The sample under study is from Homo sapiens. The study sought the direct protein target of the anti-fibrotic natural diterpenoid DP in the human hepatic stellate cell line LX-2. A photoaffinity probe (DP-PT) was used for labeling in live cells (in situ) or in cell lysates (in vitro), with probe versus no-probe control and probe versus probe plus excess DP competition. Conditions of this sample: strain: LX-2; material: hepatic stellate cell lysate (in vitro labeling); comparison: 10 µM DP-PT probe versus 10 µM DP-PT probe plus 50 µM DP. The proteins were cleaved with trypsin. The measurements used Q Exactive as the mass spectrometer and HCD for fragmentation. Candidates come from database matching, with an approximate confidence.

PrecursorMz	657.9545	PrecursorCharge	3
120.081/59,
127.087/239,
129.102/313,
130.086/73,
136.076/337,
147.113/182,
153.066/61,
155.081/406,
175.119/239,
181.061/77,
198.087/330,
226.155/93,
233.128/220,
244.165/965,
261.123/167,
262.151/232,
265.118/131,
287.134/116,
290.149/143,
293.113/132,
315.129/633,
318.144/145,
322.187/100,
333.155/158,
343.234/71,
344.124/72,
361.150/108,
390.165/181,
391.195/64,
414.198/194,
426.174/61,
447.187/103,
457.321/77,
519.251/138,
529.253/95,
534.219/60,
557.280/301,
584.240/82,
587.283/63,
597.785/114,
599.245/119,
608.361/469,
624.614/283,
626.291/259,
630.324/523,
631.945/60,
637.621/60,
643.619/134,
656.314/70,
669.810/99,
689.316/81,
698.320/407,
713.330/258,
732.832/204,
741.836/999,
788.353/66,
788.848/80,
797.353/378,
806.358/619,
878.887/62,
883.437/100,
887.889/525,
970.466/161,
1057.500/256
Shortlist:
1) [+43.0058]-GPYESGSGHSSGLGHQESR, 0.65
Annotation: y1 = 175.119, y2 = 262.151, y3 = 391.195, y4 = 519.251, y5 = 656.314, y6 = 713.330, y8 = 883.437, y9 = 970.466, y10 = 1057.500, y10^2 = 529.253, y11^2 = 597.785, y12^2 = 626.291, y13^2 = 669.810, y14^2 = 698.320, y15^2 = 741.836, y16^2 = 806.358, y17^2 = 887.889, y18^3 = 624.614, b2 = 198.087, b3 = 361.150, y14-H2O^2 = 689.316, y15-H2O^2 = 732.832, y16-H2O^2 = 797.353, y17-H2O^2 = 878.887, a3 = 333.155, internal PY-CO = 233.128, internal PY = 261.123, internal YE-CO = 265.118, internal YE = 293.113, internal PYE = 390.165, internal PYESG = 534.219, imm(Y) = 136.076